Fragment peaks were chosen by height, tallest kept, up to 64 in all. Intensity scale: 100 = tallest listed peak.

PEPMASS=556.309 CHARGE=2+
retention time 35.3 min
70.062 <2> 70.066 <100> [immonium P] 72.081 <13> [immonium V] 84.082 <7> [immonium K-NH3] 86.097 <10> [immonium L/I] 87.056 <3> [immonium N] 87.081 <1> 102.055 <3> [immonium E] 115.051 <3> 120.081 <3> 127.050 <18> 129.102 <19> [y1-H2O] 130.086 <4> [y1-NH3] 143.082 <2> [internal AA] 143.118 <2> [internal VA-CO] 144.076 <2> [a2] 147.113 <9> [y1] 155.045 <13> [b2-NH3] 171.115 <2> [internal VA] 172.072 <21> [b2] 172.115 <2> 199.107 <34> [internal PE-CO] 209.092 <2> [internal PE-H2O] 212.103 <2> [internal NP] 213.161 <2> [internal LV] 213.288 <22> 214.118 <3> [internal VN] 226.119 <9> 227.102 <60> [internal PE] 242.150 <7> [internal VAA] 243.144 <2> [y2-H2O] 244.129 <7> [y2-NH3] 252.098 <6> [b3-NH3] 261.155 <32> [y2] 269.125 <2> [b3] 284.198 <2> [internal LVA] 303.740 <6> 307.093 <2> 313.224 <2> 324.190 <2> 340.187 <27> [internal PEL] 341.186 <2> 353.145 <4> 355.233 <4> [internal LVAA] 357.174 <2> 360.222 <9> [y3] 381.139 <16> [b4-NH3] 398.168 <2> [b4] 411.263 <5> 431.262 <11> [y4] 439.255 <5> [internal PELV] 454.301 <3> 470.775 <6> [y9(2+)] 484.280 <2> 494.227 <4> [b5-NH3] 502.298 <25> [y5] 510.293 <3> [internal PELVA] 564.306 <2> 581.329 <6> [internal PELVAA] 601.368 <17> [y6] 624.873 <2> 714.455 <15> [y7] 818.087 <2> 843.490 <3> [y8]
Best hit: GNPELVAAVNK 99%
Chemical formula: C48H82N14O16 | Calculated monoisotopic mass: 1110.6033 Da | Backbone bonds with an ion: 9 of 10 | Source protein: Periplasmic component/domain (HisJ) (FTRO_0080690, A0A3F3HB77) | Location: 238-248 | Taxon: Fructobacillus tropaeoli | Observed mass: 1110.603 Da | Order taken from the database: G1-N2

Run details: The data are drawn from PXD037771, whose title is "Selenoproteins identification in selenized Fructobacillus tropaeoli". Source organism: Fructobacillus tropaeoli. Cleaved with trypsin. Fragmentation: HCD; instrument: Q Exactive HF.